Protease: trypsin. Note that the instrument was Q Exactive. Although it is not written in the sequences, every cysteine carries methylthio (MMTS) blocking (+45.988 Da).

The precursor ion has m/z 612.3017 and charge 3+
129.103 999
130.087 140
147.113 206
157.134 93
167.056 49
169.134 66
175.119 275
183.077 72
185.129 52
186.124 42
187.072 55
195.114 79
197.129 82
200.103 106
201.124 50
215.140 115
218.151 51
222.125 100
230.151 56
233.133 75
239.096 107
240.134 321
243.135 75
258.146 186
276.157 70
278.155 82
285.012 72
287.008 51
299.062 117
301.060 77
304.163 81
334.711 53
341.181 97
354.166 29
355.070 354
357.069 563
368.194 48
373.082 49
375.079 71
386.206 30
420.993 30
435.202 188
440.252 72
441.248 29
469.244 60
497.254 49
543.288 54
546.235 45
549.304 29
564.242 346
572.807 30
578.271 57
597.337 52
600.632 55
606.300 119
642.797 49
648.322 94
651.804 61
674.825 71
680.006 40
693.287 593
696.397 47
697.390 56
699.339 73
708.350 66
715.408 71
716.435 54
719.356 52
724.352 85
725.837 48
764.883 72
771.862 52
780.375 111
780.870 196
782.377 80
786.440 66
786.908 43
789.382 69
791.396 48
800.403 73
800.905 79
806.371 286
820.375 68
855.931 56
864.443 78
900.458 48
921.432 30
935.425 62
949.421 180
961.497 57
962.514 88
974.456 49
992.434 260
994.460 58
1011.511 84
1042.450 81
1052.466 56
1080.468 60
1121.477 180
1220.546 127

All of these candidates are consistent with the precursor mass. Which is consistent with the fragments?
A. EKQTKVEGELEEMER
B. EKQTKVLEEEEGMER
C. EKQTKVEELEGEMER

A, i.e. EKQTKVEGELEEMER. The matched b and y ions number 14 for A, 10 for B and 12 for C.

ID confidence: secure, 99%
Fragment matches:
m/z 175.119: y1+
m/z 230.151: a2+
m/z 240.134: b2-H2O+
m/z 258.146: b2+
m/z 304.163: y2+
m/z 368.194: b3-H2O+
m/z 386.206: b3+
m/z 435.202: y3+
m/z 469.244: b4-H2O+
m/z 546.235: y4-H2O+
m/z 564.242: y4+
m/z 597.337: b5-H2O+
m/z 606.300: p-H2O+++
m/z 674.825: y11++
m/z 693.287: y5+
m/z 696.397: b6-H2O+
m/z 697.390: b6-NH3+
m/z 780.375: y13-H2O++
m/z 780.870: y13-NH3++
m/z 789.382: y13++
m/z 806.371: y6+
m/z 935.425: y7+
m/z 992.434: y8+
m/z 1011.511: b9-H2O+
m/z 1121.477: y9+
m/z 1220.546: y10+